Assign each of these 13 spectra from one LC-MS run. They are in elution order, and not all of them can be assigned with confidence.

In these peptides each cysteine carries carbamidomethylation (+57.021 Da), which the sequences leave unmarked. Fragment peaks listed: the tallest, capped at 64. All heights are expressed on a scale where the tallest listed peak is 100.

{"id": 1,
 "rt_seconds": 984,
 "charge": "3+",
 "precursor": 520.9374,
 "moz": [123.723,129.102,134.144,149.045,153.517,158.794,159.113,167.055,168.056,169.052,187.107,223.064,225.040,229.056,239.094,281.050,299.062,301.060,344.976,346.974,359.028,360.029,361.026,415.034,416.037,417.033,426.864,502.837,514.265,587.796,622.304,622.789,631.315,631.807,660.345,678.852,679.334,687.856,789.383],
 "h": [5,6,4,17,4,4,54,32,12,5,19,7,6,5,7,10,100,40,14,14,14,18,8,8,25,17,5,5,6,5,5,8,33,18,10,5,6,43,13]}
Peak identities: 129.102 [y1-H2O], 159.113 [a2], 187.107 [b2], 514.265 [y9-H2O^2+], 587.796 [y10^2+], 622.304 [y11-H2O^2+], 622.789 [y11-NH3^2+], 631.315 [y11^2+], 660.345 [y6], 678.852 [y12-H2O^2+], 679.334 [y12-NH3^2+], 687.856 [y12^2+], 789.383 [y7]
Ranking: {"SVLSEQKENGADRK": "90%"}

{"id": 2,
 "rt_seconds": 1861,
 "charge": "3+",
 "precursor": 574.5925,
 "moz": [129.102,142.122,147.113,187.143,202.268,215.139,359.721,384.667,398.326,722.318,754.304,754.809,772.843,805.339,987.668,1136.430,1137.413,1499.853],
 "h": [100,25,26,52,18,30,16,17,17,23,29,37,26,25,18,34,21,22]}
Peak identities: 129.102 [y1-H2O], 147.113 [y1], 187.143 [a2], 215.139 [b2], 1136.430 [y9]
Ranking: {"LTGWKHDDNM(ox)TMEK": "30%", "LTGWKHDDNMTM(ox)EK": "25%"}
Same sequence; the site is what is uncertain.

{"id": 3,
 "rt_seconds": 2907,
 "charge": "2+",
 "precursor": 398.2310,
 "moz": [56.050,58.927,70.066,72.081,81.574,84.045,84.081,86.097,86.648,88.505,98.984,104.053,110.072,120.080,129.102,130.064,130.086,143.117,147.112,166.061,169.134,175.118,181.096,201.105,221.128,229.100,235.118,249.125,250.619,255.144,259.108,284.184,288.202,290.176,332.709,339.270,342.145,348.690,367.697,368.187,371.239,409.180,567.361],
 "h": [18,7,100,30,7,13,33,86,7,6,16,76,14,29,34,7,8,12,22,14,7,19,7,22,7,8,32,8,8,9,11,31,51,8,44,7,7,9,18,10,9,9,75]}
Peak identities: 70.066 [imm P], 72.081 [imm V], 104.053 [imm M], 175.118 [y1], 201.105 [a2], 229.100 [b2], 255.144 [y2-NH3], 284.184 [y5^2+], 332.709 [y6^2+], 371.239 [y3], 567.361 [y5]
Ranking: {"MPPVVPR": "95%"}

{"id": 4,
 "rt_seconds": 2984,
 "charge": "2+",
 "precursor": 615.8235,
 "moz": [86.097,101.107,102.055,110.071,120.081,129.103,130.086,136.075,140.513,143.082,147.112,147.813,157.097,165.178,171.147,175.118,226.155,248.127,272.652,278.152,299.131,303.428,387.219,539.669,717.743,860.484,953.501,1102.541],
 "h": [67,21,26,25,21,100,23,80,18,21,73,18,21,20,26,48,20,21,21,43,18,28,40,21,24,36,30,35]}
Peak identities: 86.097 [imm L/I], 101.107 [a1], 102.055 [imm E], 129.103 [y1-H2O], 130.086 [y1-NH3], 147.112 [y1], 226.155 [b2], 278.152 [y2], 1102.541 [y9]
Ranking: {"KPDQIELEMK": "90%"}

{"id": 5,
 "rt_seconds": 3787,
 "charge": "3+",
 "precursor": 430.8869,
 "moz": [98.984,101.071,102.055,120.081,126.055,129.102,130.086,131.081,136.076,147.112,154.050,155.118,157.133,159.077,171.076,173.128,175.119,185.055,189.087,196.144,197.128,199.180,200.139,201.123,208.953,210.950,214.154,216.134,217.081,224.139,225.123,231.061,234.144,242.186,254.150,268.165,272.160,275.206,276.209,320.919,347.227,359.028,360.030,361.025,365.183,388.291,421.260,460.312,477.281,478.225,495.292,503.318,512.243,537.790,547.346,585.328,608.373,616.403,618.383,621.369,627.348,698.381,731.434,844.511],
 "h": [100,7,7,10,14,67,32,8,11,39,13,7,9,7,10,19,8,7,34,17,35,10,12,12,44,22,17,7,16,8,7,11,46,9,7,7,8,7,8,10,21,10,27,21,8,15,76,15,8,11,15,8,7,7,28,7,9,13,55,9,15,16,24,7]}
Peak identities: 102.055 [imm E], 129.102 [y1-H2O], 130.086 [y1-NH3], 147.112 [y1], 189.087 [a2], 217.081 [b2], 242.186 [y2-H2O], 388.291 [y3], 503.318 [y4], 537.790 [y9^2+], 616.403 [y5], 731.434 [y6], 844.511 [y7]
Ranking: {"SEDDLDLDKIK": "99%"}

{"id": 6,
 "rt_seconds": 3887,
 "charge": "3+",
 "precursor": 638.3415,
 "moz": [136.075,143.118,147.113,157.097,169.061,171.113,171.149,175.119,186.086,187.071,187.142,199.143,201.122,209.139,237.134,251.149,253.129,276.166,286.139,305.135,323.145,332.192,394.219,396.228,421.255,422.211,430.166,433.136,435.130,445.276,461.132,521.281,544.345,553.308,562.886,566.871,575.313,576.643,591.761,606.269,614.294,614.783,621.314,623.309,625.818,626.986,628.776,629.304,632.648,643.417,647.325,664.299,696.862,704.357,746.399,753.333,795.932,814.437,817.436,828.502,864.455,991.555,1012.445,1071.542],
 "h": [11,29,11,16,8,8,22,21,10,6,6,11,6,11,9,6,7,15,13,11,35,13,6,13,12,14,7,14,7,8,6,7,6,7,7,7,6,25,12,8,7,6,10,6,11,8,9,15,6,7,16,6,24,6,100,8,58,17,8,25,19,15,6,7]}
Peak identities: 169.061 [b2-NH3], 171.149 [int. VV-CO], 175.119 [y1], 186.086 [b2], 199.143 [int. VV], 209.139 [int. HV-CO], 237.134 [int. HV], 305.135 [b3-H2O], 323.145 [b3], 394.219 [a4], 396.228 [y6^2+], 421.255 [y3], 422.211 [b4], 521.281 [b5], 576.643 [y15^3+], 647.325 [y11^2+], 696.862 [y12^2+], 746.399 [y13^2+], 795.932 [y14^2+], 864.455 [y15^2+]
Ranking: {"GQHVVVNASTEVRDFVR": "90%"}

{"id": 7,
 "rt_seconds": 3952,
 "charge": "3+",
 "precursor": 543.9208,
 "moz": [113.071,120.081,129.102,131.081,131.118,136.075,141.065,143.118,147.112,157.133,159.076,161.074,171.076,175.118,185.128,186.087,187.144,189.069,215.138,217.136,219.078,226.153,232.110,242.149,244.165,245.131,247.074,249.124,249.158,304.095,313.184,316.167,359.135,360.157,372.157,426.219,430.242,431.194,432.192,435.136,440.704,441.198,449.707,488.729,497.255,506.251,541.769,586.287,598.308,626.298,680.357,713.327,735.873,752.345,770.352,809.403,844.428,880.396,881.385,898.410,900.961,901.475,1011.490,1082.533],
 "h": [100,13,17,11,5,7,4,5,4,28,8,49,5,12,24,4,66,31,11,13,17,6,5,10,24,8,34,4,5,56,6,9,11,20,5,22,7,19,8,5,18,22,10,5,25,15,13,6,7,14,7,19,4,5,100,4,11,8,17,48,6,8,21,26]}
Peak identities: 157.133 [int. IA-CO], 161.074 [a2], 175.118 [y1], 185.128 [int. IA], 186.087 [int. QG], 189.069 [b2], 217.136 [int. MI-CO], 219.078 [int. MD-CO], 242.149 [int. LQ], 245.131 [int. MI], 247.074 [int. MD], 304.095 [b3], 313.184 [int. ALQ], 316.167 [int. MIA], 360.157 [int. DMI], 426.219 [y4], 431.194 [int. DMIA], 435.136 [b4], 440.704 [y9-H2O^2+], 441.198 [y9-NH3^2+], 449.707 [y9^2+], 497.255 [y5], 506.251 [y10^2+], 541.769 [y11^2+], 598.308 [y12^2+], 626.298 [y6], 713.327 [y7], 752.345 [y8-H2O], 770.352 [y8], 880.396 [y9-H2O], 881.385 [y9-NH3], 898.410 [y9], 1011.490 [y10], 1082.533 [y11]
Ranking: {"GMDMIALQGSEAGGHR": "99%"}

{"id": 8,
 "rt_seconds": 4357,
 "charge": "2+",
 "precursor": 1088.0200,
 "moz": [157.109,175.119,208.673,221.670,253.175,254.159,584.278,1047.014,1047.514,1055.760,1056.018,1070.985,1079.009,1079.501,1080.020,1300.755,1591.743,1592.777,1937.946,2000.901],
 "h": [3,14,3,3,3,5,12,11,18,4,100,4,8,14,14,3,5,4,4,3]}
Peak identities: 157.109 [y1-H2O], 175.119 [y1], 254.159 [b2], 584.278 [b5], 1056.018 [prec-CH4SO^2+], 1079.009 [prec-H2O^2+], 1079.501 [prec-NH3^2+], 1591.743 [y14], 2000.901 [b18]
Ranking: {"RPNTDELGLEQVGVEM(ox)TDR": "60%"}

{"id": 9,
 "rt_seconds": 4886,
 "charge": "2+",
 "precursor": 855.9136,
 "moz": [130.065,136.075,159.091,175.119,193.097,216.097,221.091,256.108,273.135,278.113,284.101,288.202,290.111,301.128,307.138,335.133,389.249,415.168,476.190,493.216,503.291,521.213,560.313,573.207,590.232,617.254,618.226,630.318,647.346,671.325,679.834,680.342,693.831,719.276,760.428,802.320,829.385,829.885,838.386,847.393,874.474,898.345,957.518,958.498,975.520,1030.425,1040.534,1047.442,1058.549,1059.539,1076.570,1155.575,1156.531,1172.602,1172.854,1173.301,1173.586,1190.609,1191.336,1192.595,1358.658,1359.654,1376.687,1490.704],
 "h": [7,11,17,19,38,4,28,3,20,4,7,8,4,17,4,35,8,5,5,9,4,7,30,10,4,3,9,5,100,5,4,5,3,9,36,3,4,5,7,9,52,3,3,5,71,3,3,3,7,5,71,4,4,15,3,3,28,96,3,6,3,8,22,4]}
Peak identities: 136.075 [imm Y], 159.091 [imm W], 175.119 [y1], 193.097 [a2], 216.097 [int. NT], 221.091 [b2], 273.135 [int. NW-CO], 278.113 [int. YN], 288.202 [y2], 301.128 [int. NW], 307.138 [a3], 335.133 [b3], 389.249 [y3], 415.168 [int. NWN], 493.216 [a4], 503.291 [y4], 521.213 [b4], 560.313 [y5], 618.226 [b5-NH3], 630.318 [y6-NH3], 647.346 [y6], 719.276 [b6-NH3], 760.428 [y7], 847.393 [prec-NH3^2+], 874.474 [y8], 957.518 [y9-H2O], 958.498 [y9-NH3], 975.520 [y9], 1047.442 [b9-NH3], 1058.549 [y10-H2O], 1059.539 [y10-NH3], 1076.570 [y10], 1172.602 [y11-H2O], 1173.586 [y11-NH3], 1190.609 [y11], 1359.654 [y12-NH3], 1376.687 [y12]
Ranking: {"GYNWNTTNISGNTLR": "99%"}

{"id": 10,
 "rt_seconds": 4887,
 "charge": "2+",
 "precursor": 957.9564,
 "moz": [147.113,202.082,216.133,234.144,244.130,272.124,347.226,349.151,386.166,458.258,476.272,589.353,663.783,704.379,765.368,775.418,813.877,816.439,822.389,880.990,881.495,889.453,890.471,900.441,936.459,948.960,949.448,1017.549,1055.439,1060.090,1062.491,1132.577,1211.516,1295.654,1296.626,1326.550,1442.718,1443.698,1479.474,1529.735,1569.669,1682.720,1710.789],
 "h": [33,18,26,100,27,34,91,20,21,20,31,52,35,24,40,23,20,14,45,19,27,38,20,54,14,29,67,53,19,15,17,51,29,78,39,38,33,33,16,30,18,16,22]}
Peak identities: 147.113 [y1], 202.082 [int. NS], 216.133 [y2-H2O], 234.144 [y2], 244.130 [a3], 272.124 [b3], 347.226 [y3], 349.151 [int. NSF], 386.166 [b4], 458.258 [y4-H2O], 476.272 [y4], 589.353 [y5], 663.783 [b12^2+], 704.379 [y6], 765.368 [y13^2+], 775.418 [y7], 813.877 [y14-NH3^2+], 822.389 [y14^2+], 889.453 [y8], 900.441 [y16^2+], 948.960 [prec-H2O^2+], 949.448 [prec-NH3^2+], 1017.549 [y9], 1132.577 [y10], 1211.516 [b11], 1295.654 [y11], 1326.550 [b12], 1442.718 [y12], 1529.735 [y13]
Ranking: {"DGVNSFYDKNADLELSK": "99%"}

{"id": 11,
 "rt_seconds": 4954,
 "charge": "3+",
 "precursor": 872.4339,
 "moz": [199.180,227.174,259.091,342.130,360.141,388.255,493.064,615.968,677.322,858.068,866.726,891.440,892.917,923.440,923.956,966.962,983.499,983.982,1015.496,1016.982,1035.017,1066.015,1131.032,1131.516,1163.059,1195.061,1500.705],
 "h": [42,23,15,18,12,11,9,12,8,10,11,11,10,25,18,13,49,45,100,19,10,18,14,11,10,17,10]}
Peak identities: 199.180 [a2], 227.174 [b2], 259.091 [int. EE], 342.130 [int. EET-H2O], 360.141 [int. EET], 388.255 [y4], 923.440 [y17^2+], 966.962 [y18^2+], 983.499 [y19-CH4SO^2+], 1015.496 [y19^2+], 1066.015 [y20^2+], 1163.059 [y22-CH4SO^2+], 1195.061 [y22^2+]
Ranking: {"LLEETPSPALDSEIREQM(ox)GDAAVK": "90%"}

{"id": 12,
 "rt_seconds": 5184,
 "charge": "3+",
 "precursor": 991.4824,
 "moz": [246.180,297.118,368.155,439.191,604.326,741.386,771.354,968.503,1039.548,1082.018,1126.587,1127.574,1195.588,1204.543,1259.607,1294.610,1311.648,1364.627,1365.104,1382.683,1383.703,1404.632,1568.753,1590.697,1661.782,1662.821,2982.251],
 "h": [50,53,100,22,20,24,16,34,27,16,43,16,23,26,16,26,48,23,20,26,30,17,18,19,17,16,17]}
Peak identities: 246.180 [y2], 297.118 [b3], 368.155 [b4], 439.191 [b5], 604.326 [y6], 741.386 [y7], 968.503 [y10], 1039.548 [y11], 1126.587 [y12], 1204.543 [b12], 1294.610 [y26-NH3^2+], 1311.648 [y14], 1382.683 [y15], 1404.632 [b14], 1568.753 [y16], 1661.782 [b16]
Ranking: {"(pyro)-QNAAAQQDSGHISLWAGQSAGGLHAATDVK": "90%"}

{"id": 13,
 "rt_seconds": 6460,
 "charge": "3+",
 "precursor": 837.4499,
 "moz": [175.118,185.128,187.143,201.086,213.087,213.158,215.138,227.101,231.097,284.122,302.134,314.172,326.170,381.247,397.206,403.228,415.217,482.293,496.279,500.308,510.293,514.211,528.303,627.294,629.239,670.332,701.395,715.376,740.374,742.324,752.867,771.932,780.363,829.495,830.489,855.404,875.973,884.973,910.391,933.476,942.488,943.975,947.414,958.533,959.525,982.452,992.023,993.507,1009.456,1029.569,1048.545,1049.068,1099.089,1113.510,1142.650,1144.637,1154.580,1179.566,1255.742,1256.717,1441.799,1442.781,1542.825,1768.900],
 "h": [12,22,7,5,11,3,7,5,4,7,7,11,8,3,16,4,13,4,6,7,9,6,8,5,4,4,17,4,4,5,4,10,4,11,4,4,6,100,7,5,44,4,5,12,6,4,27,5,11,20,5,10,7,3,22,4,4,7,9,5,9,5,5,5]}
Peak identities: 175.118 [y1], 185.128 [b2], 187.143 [int. TL-CO], 201.086 [int. AE], 213.087 [int. DP], 213.158 [int. LV], 215.138 [int. TL], 227.101 [int. PE], 231.097 [int. ET], 284.122 [int. AET-H2O], 302.134 [int. AET], 314.172 [b3], 397.206 [b4-H2O], 403.228 [y3], 415.217 [b4], 500.308 [a5], 510.293 [b5-H2O], 514.211 [int. PETGE], 528.303 [b5], 627.294 [int. PETGEI], 701.395 [y6], 771.932 [y14^2+], 829.495 [y7], 875.973 [y16-H2O^2+], 884.973 [y16^2+], 933.476 [y17-H2O^2+], 942.488 [y17^2+], 958.533 [y8], 992.023 [y18^2+], 1029.569 [y9], 1099.089 [y20^2+], 1142.650 [y10], 1255.742 [y11], 1441.799 [y13]
Ranking: {"LAETLVDPETGEILAEKGQILDR": "99%"}
Probably mixed in: GLPDLGIVTSSEMAER (2+), giving 496.279 [b5], 910.391 [y8], 1009.456 [y9], 1179.566 [y11]

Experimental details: Source organism: Bacillus atrophaeus ATCC 9372. Sample details: strain: ATCC 9372; material: spores; extract: SDS-PAGE single band, trypsin digest. Digested with trypsin. Instrument for these spectra: Q Exactive HF.